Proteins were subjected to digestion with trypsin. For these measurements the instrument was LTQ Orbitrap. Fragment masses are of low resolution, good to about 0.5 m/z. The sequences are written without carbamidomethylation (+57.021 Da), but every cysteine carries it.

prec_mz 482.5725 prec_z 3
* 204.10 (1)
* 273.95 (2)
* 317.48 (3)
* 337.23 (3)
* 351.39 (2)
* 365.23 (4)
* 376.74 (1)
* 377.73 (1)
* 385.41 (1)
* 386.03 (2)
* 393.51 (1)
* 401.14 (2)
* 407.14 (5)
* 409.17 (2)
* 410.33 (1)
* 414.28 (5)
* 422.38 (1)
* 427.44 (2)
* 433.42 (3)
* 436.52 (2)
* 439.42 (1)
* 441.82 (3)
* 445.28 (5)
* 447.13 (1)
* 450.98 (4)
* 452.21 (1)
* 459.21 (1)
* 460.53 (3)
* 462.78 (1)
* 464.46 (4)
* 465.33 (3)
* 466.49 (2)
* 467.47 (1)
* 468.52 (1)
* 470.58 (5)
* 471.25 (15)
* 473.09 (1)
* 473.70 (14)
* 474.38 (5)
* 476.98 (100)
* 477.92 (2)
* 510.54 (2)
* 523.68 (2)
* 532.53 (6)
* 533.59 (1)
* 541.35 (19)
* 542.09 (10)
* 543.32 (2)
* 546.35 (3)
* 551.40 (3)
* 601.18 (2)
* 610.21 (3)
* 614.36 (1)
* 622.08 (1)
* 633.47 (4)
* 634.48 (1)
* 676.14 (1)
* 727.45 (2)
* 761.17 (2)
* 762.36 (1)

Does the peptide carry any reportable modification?
Yes. The peptide carries the following: acetylation on the N-terminus.

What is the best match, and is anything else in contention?
  [Acetyl]-ANHPLTHSHSFR (very strong)

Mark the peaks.
y3 409.17
y4 546.35
y5 633.47
y7++ 436.52
y9++ 541.35
b3 365.23
b8++ 450.98
a3 337.23
precursor-H2O+++ 476.98
y5 M+1 634.48